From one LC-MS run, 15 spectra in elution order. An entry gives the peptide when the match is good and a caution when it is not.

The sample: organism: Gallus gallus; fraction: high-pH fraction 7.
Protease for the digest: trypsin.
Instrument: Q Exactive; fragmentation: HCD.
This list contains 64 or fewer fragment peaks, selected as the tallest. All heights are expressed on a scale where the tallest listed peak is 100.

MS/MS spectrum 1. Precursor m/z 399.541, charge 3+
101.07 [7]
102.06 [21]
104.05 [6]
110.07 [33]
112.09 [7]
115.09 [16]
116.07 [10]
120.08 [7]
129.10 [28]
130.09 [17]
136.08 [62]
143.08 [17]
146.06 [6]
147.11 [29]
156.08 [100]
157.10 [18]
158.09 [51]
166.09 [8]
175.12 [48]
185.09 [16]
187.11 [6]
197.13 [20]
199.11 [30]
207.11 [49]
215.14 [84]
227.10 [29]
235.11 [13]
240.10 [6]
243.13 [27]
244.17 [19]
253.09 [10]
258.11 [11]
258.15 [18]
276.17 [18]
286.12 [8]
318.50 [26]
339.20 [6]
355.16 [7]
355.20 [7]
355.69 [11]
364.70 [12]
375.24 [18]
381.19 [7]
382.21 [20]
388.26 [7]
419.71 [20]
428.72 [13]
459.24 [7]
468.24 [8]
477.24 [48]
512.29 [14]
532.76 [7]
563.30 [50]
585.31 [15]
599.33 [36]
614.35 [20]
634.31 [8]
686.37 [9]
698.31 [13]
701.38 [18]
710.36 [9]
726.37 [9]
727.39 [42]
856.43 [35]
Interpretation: LEPEQSHVTR as its M+1 isotope [0.99]
Calculated mass: 1194.5993 Da; Order taken from the database: L1-E2
Peaks accounted for: 175.12 [y1], 276.17 [y2], 375.24 [y3], 512.29 [y4], 599.33 [y5], 727.39 [y6], 856.43 [y7], 428.72 [y7^2+], 477.24 [y8^2+], 318.50 [y8^3+], 243.13 [b2], 158.09 [y1-NH3], 710.36 [y6-NH3], 355.69 [y6-NH3^2+], 419.71 [y7-H2O^2+], 532.76 [y9-H2O^2+], 215.14 [a2], 355.16 [int(PEQ)], 101.07 [immonium Q], 102.06 [immonium E], 110.07 [immonium H], 112.09 [immonium R-NH3]

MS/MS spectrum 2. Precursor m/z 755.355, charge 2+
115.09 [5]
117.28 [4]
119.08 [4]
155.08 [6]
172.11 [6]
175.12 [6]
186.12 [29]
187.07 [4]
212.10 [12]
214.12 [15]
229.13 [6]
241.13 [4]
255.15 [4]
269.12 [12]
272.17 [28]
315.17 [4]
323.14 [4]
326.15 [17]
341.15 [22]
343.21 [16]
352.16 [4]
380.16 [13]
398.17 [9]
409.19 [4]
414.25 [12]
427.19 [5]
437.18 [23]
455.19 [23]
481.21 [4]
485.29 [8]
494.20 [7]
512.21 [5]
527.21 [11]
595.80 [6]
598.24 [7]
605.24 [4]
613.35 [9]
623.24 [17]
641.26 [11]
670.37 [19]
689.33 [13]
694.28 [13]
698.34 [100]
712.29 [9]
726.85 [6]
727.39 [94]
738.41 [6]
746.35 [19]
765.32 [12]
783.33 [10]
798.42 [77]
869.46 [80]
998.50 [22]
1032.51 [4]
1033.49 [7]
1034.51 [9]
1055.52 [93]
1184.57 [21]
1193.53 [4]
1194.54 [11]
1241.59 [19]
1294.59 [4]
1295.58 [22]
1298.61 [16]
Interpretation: unassigned

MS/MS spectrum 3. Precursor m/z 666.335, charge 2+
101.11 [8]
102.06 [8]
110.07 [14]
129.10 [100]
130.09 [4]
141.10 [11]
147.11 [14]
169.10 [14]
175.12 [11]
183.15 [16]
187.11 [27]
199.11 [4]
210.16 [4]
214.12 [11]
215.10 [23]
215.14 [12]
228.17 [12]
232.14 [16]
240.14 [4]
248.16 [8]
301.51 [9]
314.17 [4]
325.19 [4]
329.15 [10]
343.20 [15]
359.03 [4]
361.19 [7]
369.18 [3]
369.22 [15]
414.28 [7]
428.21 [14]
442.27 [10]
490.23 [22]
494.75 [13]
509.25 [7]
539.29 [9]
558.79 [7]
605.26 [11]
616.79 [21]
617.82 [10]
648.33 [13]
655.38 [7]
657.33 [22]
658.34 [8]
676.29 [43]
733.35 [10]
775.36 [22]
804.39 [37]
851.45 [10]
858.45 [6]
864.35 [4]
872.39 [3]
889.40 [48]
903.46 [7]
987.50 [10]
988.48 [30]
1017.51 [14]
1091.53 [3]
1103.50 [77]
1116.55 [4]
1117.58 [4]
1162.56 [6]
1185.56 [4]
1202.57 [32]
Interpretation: KVDVNVADEEGR as its M+1 isotope [0.99]
Calculated mass: 1329.6525 Da; Order taken from the database: none
Peaks accounted for: 175.12 [y1], 232.14 [y2], 361.19 [y3], 490.23 [y4], 605.26 [y5], 676.29 [y6], 775.36 [y7], 889.40 [y8], 988.48 [y9], 1103.50 [y10], 1202.57 [y11], 228.17 [b2], 343.20 [b3], 442.27 [b4], 655.38 [b6], 872.39 [y8-NH3], 1185.56 [y11-NH3], 210.16 [b2-H2O], 325.19 [b3-H2O], 539.29 [b5-NH3], 101.11 [a1], 414.28 [a4], 657.33 [prec-NH3^2+], 187.11 [int(VD-CO)], 214.12 [int(VN)], 215.10 [int(VD)], 314.17 [int(VDV)], 329.15 [int(DVN)], 428.21 [int(VDVN)], 102.06 [immonium E]

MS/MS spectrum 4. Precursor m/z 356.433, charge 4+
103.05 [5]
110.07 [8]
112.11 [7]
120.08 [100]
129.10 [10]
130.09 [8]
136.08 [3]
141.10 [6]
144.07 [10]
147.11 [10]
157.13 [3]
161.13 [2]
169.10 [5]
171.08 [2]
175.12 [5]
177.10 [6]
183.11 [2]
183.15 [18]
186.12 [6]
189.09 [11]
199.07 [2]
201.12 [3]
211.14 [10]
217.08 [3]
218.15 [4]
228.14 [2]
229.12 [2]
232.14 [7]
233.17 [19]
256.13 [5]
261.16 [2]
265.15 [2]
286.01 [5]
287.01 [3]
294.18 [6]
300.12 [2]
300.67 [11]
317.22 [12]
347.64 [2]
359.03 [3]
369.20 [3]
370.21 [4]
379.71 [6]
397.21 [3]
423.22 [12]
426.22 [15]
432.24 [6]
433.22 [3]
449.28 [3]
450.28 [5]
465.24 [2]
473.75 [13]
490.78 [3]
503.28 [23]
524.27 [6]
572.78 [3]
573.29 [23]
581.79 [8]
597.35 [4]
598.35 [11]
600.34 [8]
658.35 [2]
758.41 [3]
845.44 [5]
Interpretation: FIDTTSK[+57.0215]FGHGR [0.75]
Peaks accounted for: 175.12 [y1], 232.14 [y2], 369.20 [y3], 426.22 [y4], 573.29 [y5], 758.41 [y6], 379.71 [y6^2+], 845.44 [y7], 423.22 [y7^2+], 473.75 [y8^2+], 524.27 [y9^2+], 581.79 [y10^2+], 261.16 [b2], 572.78 [y10-H2O^2+], 233.17 [a2], 171.08 [int(TS-H2O)], 189.09 [int(TS)], 199.07 [int(DT-H2O)], 201.12 [int(ID-CO)], 217.08 [int(DT)], 229.12 [int(ID)], 110.07 [immonium H], 120.08 [immonium F]

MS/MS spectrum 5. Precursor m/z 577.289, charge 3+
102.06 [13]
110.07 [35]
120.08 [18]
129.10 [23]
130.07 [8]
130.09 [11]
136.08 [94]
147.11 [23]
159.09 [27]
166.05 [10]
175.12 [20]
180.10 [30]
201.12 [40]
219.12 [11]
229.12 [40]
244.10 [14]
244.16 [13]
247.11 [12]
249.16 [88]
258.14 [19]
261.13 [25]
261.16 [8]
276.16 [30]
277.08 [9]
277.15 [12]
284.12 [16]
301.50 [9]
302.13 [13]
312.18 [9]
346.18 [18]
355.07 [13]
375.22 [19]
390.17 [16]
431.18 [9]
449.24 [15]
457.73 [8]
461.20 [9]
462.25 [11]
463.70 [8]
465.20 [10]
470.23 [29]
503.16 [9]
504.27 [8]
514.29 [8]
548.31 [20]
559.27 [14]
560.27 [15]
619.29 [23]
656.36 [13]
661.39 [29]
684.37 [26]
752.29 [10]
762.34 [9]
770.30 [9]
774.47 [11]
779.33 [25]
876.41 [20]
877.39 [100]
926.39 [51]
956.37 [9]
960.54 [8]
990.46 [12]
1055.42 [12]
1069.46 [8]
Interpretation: HN[+0.9840]NSQSTWIIVHHR [0.60] / HNN[+0.9840]SQSTWIIVHHR [0.20] / HNNSQ[+0.9840]STWIIVHHR [0.10]
The peaks do not settle the modification site.
Peaks accounted for for the leading candidate: 175.12 [y1], 312.18 [y2], 449.24 [y3], 548.31 [y4], 661.39 [y5], 774.47 [y6], 960.54 [y7], 770.30 [b7], 956.37 [b8], 1069.46 [b9], 752.29 [b7-H2O], 110.07 [immonium H], 159.09 [immonium W]

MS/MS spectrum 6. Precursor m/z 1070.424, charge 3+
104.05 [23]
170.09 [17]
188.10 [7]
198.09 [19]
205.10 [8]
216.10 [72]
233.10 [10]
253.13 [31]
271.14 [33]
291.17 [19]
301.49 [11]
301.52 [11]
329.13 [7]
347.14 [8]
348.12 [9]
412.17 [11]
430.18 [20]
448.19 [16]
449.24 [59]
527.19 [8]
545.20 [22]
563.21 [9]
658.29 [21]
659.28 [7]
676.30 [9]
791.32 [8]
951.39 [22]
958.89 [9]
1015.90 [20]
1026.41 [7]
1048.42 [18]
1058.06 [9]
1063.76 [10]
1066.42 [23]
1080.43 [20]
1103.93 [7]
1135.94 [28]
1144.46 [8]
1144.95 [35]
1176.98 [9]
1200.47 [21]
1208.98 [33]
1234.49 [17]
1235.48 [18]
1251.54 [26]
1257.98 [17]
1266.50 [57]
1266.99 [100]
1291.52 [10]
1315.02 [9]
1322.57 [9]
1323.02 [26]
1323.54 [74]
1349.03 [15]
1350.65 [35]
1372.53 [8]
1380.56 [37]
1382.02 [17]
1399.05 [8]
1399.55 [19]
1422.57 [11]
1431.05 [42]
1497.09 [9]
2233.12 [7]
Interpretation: GGTMTDLDEQEDESM[+15.9949]ETAGKDEEEN[+0.9840]GTGSK as its M+2 isotope [0.90]
Calculated mass: 3206.2511 Da; Order taken from the database: G1-T3, D12-T17, G19-K20, E24-N25, G26-T27, G28-K30
Peaks accounted for: 291.17 [y3], 449.24 [y5], 951.39 [y9], 1066.42 [y10], 1251.54 [y12], 1322.57 [y13], 1015.90 [y19^2+], 1080.43 [y20^2+], 1144.46 [y21^2+], 1208.98 [y22^2+], 1266.50 [y23^2+], 1323.02 [y24^2+], 1380.56 [y25^2+], 1431.05 [y26^2+], 216.10 [b3], 347.14 [b4], 448.19 [b5], 563.21 [b6], 676.30 [b7], 791.32 [b8], 1048.42 [b10], 1257.98 [b23^2+], 1234.49 [y12-NH3], 1135.94 [y21-NH3^2+], 1176.98 [y22-CH4SO^2+], 1200.47 [y22-NH3^2+], 1422.57 [y26-NH3^2+], 198.09 [b3-H2O], 329.13 [b4-H2O], 430.18 [b5-H2O], 545.20 [b6-H2O], 658.29 [b7-H2O], 188.10 [a3], 1063.76 [prec-H2O^3+], 205.10 [int(TM-CO)], 233.10 [int(TM)], 348.12 [int(MTD)], 104.05 [immonium M], 1144.95 [y21^2+ iso1], 1235.48 [y12-NH3 iso1], 1266.99 [y23^2+ iso1]

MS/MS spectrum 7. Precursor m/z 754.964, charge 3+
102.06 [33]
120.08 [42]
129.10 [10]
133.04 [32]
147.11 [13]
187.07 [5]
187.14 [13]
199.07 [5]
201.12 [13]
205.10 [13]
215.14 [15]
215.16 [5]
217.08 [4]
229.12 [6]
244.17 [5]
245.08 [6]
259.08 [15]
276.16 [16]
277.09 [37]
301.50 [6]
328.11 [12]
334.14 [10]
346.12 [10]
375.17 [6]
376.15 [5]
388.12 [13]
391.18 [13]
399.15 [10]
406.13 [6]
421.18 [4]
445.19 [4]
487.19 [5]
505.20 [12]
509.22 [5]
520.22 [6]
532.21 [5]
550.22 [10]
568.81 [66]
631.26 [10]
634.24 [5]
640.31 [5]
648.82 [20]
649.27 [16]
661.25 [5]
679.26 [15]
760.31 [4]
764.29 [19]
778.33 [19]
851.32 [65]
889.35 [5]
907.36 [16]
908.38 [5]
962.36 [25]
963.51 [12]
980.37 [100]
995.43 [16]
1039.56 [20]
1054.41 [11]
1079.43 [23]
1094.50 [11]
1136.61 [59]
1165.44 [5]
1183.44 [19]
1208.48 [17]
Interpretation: FGESEEVEM[+15.9949]EVESDEEDEK as its M+1 isotope [0.99]
Calculated mass: 2260.8689 Da; Order taken from the database: F1-G2
Peaks accounted for: 147.11 [y1], 276.16 [y2], 391.18 [y3], 520.22 [y4], 649.27 [y5], 764.29 [y6], 851.32 [y7], 980.37 [y8], 1079.43 [y9], 1208.48 [y10], 205.10 [b2], 334.14 [b3], 421.18 [b4], 550.22 [b5], 679.26 [b6], 778.33 [b7], 907.36 [b8], 1054.41 [b9], 1183.44 [b10], 129.10 [y1-H2O], 631.26 [y5-H2O], 962.36 [y8-H2O], 532.21 [b5-H2O], 661.25 [b6-H2O], 760.31 [b7-H2O], 889.35 [b8-H2O], 1165.44 [b10-H2O], 187.07 [int(GE)], 199.07 [int(ES-H2O)], 201.12 [int(EV-CO)], 217.08 [int(ES)], 229.12 [int(EV)], 245.08 [int(DE)], 259.08 [int(EM[+15.9949]-H2O)], 277.09 [int(EM[+15.9949])], 328.11 [int(ESE-H2O)], 346.12 [int(ESE)], 376.15 [int(VEM[+15.9949])], 388.12 [int(EM[+15.9949]E-H2O)], 406.13 [int(EM[+15.9949]E)], 505.20 [int(EVEM[+15.9949])], 102.06 [immonium E], 120.08 [immonium F]

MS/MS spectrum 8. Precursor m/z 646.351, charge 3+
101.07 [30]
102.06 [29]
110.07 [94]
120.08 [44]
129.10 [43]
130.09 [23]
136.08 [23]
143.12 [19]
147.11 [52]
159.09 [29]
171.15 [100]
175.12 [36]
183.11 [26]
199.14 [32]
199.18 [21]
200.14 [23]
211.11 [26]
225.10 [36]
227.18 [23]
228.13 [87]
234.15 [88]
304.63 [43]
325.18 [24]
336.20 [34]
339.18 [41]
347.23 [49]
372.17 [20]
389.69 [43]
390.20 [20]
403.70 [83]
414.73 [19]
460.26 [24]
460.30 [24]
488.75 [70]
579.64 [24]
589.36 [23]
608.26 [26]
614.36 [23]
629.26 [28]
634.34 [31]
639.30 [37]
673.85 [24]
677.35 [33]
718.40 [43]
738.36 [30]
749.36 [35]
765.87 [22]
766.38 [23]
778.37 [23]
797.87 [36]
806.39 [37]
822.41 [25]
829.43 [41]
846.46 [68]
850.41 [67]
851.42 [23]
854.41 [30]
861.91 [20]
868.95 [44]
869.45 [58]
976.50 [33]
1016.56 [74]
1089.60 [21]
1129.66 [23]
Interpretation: VVHGFHELGIQEEILSK as its M+2 isotope [0.99]
Calculated mass: 1934.0262 Da; Order taken from the database: G4-H6
Peaks accounted for: 147.11 [y1], 234.15 [y2], 347.23 [y3], 589.36 [y5], 718.40 [y6], 846.46 [y7], 1016.56 [y9], 1129.66 [y10], 868.95 [y15^2+], 579.64 [y15^3+], 199.14 [b2], 336.20 [b3], 677.35 [b6], 339.18 [b6^2+], 806.39 [b7], 403.70 [b7^2+], 976.50 [b9], 488.75 [b9^2+], 1089.60 [b10], 673.85 [b12^2+], 738.36 [b13^2+], 129.10 [y1-H2O], 130.09 [y1-NH3], 829.43 [y7-NH3], 414.73 [y7-H2O^2+], 171.15 [a2], 199.18 [int(IL-CO)], 227.18 [int(IL)], 101.07 [immonium Q], 102.06 [immonium E], 110.07 [immonium H], 120.08 [immonium F], 869.45 [y15^2+ iso1]

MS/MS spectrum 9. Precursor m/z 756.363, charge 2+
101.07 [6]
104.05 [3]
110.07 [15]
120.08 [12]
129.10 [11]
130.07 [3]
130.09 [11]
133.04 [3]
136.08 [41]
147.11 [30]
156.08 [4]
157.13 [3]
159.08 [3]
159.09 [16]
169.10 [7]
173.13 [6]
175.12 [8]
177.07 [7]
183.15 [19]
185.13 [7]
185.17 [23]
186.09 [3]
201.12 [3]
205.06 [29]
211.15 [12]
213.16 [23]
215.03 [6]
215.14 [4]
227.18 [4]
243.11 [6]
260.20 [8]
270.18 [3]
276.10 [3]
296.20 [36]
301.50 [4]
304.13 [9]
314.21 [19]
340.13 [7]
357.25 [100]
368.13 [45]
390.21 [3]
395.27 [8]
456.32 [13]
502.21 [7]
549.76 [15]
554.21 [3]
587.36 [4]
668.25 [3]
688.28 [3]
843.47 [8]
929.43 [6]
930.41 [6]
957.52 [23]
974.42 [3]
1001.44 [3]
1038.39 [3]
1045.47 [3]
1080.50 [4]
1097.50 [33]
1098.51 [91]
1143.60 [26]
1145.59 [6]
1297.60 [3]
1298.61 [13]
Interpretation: M[+15.9949]GYWNQQMVPIK as its M+1 isotope [0.99]
Calculated mass: 1509.7108 Da; Order taken from the database: M1-G2
Peaks accounted for: 147.11 [y1], 260.20 [y2], 357.25 [y3], 456.32 [y4], 587.36 [y5], 843.47 [y7], 957.52 [y8], 1143.60 [y9], 205.06 [b2], 368.13 [b3], 554.21 [b4], 668.25 [b5], 129.10 [y1-H2O], 130.09 [y1-NH3], 304.13 [b3-CH4SO], 1038.39 [b8-NH3], 177.07 [a2], 340.13 [a3], 183.15 [int(PI-CO)], 211.15 [int(PI)], 243.11 [int(NQ)], 502.21 [int(NQQM)], 101.07 [immonium Q], 104.05 [immonium M], 136.08 [immonium Y], 159.09 [immonium W]

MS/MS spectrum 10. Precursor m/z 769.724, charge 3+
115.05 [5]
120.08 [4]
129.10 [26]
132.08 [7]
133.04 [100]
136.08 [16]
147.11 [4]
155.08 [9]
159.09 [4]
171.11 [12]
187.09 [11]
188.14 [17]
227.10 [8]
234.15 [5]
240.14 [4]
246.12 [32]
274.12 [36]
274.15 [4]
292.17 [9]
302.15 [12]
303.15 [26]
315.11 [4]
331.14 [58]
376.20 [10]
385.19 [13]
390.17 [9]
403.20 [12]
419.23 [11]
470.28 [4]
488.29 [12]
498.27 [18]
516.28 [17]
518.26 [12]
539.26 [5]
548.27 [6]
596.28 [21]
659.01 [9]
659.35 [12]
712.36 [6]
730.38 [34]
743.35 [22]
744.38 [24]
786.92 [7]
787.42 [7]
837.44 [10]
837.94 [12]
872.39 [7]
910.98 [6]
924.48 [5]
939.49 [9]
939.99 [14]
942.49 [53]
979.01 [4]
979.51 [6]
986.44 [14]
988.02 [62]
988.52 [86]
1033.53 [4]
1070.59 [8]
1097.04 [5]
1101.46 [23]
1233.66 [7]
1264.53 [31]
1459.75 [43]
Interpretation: LGC[+57.0215]PGFTLPEYKPTPVEGGASK as its M+2 isotope [0.99]
Calculated mass: 2304.1460 Da; Order taken from the database: L1-G2, P9-E10, P13-T14, P15-V16, G18-A20
Peaks accounted for: 147.11 [y1], 234.15 [y2], 419.23 [y5], 548.27 [y6], 744.38 [y8], 942.49 [y10], 1070.59 [y11], 1233.66 [y12], 1459.75 [y14], 730.38 [y14^2+], 786.92 [y15^2+], 837.44 [y16^2+], 910.98 [y17^2+], 939.49 [y18^2+], 988.02 [y19^2+], 659.01 [y19^3+], 712.36 [y20^3+], 171.11 [b2], 331.14 [b3], 129.10 [y1-H2O], 924.48 [y10-H2O], 979.01 [y19-H2O^2+], 303.15 [a3], 302.15 [int(PGF)], 315.11 [int(GC[+57.0215]P)], 390.17 [int(PEY)], 403.20 [int(PGFT)], 516.28 [int(PGFTL)], 518.26 [int(PEYK)], 120.08 [immonium F], 133.04 [immonium C(cam)], 136.08 [immonium Y], 659.35 [y19^3+ iso1], 787.42 [y15^2+ iso1], 837.94 [y16^2+ iso1], 939.99 [y18^2+ iso1], 979.51 [y19-H2O^2+ iso1], 988.52 [y19^2+ iso1]

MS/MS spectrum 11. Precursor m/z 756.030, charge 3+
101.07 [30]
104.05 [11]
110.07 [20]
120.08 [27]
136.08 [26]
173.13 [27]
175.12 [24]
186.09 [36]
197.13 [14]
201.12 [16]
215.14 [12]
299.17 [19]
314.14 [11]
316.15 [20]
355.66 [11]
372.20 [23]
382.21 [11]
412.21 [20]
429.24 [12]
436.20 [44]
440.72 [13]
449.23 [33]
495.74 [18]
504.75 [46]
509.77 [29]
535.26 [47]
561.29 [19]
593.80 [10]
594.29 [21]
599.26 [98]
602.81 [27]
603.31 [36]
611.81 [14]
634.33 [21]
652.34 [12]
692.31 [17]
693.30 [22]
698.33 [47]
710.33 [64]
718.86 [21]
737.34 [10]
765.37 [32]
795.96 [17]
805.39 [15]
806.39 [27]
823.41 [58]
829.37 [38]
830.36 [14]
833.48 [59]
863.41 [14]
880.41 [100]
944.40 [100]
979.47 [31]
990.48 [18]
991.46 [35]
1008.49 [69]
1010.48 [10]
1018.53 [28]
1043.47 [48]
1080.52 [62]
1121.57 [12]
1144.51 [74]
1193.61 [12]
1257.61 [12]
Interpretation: QQHGSTAIGQITVDMVYGGM[+15.9949]R as its M+1 isotope [0.99]
Calculated mass: 2264.0678 Da; Order taken from the database: Q1-A7, G18-M20
Peaks accounted for: 175.12 [y1], 436.20 [y4], 599.26 [y5], 698.33 [y6], 829.37 [y7], 944.40 [y8], 1043.47 [y9], 1144.51 [y10], 1257.61 [y11], 710.33 [b7], 355.66 [b7^2+], 823.41 [b8], 412.21 [b8^2+], 440.72 [b9^2+], 1008.49 [b10], 504.75 [b10^2+], 1121.57 [b11], 561.29 [b11^2+], 611.81 [b12^2+], 718.86 [b14^2+], 372.20 [y4-CH4SO], 535.26 [y5-CH4SO], 634.33 [y6-CH4SO], 765.37 [y7-CH4SO], 880.41 [y8-CH4SO], 979.47 [y9-CH4SO], 1080.52 [y10-CH4SO], 1193.61 [y11-CH4SO], 692.31 [b7-H2O], 693.30 [b7-NH3], 805.39 [b8-H2O], 806.39 [b8-NH3], 990.48 [b10-H2O], 991.46 [b10-NH3], 495.74 [b10-H2O^2+], 602.81 [b12-H2O^2+], 652.34 [b13-H2O^2+], 101.07 [a1], 173.13 [int(TV-CO)], 186.09 [int(GQ)], 197.13 [int(IT-H2O)], 201.12 [int(TV)], 215.14 [int(IT)], 299.17 [int(IGQ)], 316.15 [int(TVD)], 429.24 [int(ITVD)], 104.05 [immonium M], 110.07 [immonium H], 136.08 [immonium Y], 603.31 [b12-H2O^2+ iso1]

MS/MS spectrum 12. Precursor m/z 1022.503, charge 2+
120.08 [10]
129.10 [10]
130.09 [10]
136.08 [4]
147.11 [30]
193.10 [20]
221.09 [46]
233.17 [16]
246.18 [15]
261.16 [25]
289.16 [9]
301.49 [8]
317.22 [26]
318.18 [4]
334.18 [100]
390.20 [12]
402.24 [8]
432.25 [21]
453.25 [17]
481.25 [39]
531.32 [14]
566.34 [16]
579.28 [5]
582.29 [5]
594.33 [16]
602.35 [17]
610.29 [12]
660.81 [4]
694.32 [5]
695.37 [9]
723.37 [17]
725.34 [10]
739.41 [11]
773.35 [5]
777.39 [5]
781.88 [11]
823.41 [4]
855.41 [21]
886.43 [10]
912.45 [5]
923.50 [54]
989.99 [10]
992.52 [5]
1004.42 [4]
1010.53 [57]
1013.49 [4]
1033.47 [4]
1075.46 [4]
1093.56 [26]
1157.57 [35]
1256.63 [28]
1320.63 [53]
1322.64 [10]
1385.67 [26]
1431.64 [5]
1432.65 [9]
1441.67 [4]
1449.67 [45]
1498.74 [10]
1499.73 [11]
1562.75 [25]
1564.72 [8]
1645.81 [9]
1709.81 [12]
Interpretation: GYIFLEYM[+15.9949]SPSHAVDAVK as its M+1 isotope [0.99]
Calculated mass: 2041.9819 Da; Order taken from the database: G1-Y2, P10-S11
Peaks accounted for: 147.11 [y1], 246.18 [y2], 317.22 [y3], 432.25 [y4], 531.32 [y5], 602.35 [y6], 739.41 [y7], 923.50 [y9], 1010.53 [y10], 1157.57 [y11], 579.28 [y11^2+], 1320.63 [y12], 660.81 [y12^2+], 1449.67 [y13], 725.34 [y13^2+], 1562.75 [y14], 781.88 [y14^2+], 1709.81 [y15], 855.41 [y15^2+], 221.09 [b2], 334.18 [b3], 481.25 [b4], 594.33 [b5], 723.37 [b6], 886.43 [b7], 1033.47 [b8], 1441.67 [b12], 129.10 [y1-H2O], 130.09 [y1-NH3], 453.25 [y9-H2O^2+], 992.52 [y10-H2O], 1093.56 [y11-CH4SO], 1256.63 [y12-CH4SO], 1385.67 [y13-CH4SO], 1432.65 [y13-NH3], 823.41 [y15-CH4SO^2+], 193.10 [a2], 1013.49 [prec-NH3^2+], 233.17 [int(IF-CO)], 261.16 [int(IF)], 390.20 [int(FLE)], 120.08 [immonium F], 136.08 [immonium Y]

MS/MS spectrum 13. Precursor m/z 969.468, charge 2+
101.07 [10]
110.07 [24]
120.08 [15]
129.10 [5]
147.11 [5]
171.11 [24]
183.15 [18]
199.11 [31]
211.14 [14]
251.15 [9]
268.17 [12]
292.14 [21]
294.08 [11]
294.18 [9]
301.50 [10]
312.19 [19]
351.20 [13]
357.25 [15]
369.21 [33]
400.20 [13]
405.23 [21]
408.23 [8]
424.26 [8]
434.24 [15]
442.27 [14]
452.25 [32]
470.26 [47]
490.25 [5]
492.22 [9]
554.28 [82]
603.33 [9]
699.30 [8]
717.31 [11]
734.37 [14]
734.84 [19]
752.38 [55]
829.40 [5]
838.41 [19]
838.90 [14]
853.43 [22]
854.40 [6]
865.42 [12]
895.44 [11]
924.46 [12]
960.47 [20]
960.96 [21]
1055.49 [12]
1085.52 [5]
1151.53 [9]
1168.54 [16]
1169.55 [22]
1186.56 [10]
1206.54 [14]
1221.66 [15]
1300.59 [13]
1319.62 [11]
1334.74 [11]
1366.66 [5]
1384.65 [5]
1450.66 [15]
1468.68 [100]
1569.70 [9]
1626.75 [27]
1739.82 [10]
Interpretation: TPIGTPAMNMATPTPGHIM [0.50] / TPLGTPAMNMATPTPGHLM [0.50]
The I/L forms fit the peaks equally well.
Peaks accounted for for the leading candidate: 400.20 [y3], 554.28 [y5], 752.38 [y7], 853.43 [y8], 924.46 [y9], 1055.49 [y10], 1169.55 [y11], 1300.59 [y12], 1468.68 [y14], 734.84 [y14^2+], 1626.75 [y16], 1739.82 [y17], 199.11 [b2], 312.19 [b3], 369.21 [b4], 470.26 [b5], 1085.52 [b11], 1186.56 [b12], 1384.65 [b14], 838.41 [b17^2+], 734.37 [y7-H2O], 1151.53 [y11-H2O], 1450.66 [y14-H2O], 294.18 [b3-H2O], 351.20 [b4-H2O], 452.25 [b5-H2O], 865.42 [b9-H2O], 1168.54 [b12-H2O], 1366.66 [b14-H2O], 829.40 [b17-H2O^2+], 171.11 [a2], 442.27 [a5], 960.47 [prec-H2O^2+], 960.96 [prec-NH3^2+], 183.15 [int(PI-CO)], 211.14 [int(PI)], 251.15 [int(HI)], 268.17 [int(PIG)], 292.14 [int(PGH)], 405.23 [int(PGHI)], 490.25 [int(PTPGH)], 603.33 [int(PTPGHI)], 110.07 [immonium H]

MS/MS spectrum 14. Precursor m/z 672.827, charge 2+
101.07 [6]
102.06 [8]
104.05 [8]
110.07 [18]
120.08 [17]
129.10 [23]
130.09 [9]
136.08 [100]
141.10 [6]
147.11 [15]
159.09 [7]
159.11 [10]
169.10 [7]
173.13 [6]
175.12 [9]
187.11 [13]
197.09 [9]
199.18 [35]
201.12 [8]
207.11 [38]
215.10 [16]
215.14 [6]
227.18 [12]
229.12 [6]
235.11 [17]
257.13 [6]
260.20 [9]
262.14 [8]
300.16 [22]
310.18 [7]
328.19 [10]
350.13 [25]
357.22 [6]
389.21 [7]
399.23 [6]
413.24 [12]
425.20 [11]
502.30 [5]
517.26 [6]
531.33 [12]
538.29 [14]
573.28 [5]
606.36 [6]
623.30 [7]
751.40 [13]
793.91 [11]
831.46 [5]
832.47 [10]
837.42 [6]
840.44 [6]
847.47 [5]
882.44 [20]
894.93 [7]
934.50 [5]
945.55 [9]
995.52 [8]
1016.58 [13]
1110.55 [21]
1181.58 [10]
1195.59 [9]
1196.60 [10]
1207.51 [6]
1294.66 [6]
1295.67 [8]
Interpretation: YADLMNVLYDK [0.99]
Calculated mass: 1343.6431 Da; Order taken from the database: Y1-A2, N6-V7
Peaks accounted for: 147.11 [y1], 262.14 [y2], 425.20 [y3], 538.29 [y4], 751.40 [y6], 882.44 [y7], 995.52 [y8], 1110.55 [y9], 235.11 [b2], 350.13 [b3], 129.10 [y1-H2O], 130.09 [y1-NH3], 310.18 [y5-H2O^2+], 207.11 [a2], 201.12 [int(DL-CO)], 229.12 [int(DL)], 300.16 [int(ADL)], 104.05 [immonium M], 136.08 [immonium Y]

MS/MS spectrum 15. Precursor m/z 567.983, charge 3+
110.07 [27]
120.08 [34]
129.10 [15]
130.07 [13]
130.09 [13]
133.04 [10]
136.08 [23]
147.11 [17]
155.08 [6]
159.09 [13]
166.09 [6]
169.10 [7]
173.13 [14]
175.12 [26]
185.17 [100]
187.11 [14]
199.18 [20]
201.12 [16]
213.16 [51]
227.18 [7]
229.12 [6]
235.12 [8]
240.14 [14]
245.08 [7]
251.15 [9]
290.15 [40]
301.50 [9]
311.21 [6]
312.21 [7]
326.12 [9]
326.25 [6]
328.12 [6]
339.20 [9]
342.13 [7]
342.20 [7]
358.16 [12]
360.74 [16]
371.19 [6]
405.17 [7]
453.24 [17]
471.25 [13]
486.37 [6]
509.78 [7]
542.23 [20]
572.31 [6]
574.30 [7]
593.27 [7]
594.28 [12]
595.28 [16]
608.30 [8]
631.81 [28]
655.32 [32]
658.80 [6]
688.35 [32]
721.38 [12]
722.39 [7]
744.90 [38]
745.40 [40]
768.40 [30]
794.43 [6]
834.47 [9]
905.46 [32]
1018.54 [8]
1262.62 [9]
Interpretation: LVILDEIHLLHDDR as its M+1 isotope [0.99]
Calculated mass: 1699.9257 Da; Order taken from the database: none
Peaks accounted for: 175.12 [y1], 290.15 [y2], 405.17 [y3], 542.23 [y4], 655.32 [y5], 768.40 [y6], 905.46 [y7], 453.24 [y7^2+], 1018.54 [y8], 509.78 [y8^2+], 574.30 [y9^2+], 1262.62 [y10], 631.81 [y10^2+], 688.35 [y11^2+], 744.90 [y12^2+], 794.43 [y13^2+], 213.16 [b2], 326.25 [b3], 185.17 [a2], 199.18 [int(IL-CO)], 201.12 [int(LD-CO)], 227.18 [int(IL)], 229.12 [int(LD)], 245.08 [int(DE)], 251.15 [int(IH)], 342.20 [int(ILD)], 358.16 [int(LDE)], 471.25 [int(ILDE)], 110.07 [immonium H], 745.40 [y12^2+ iso1]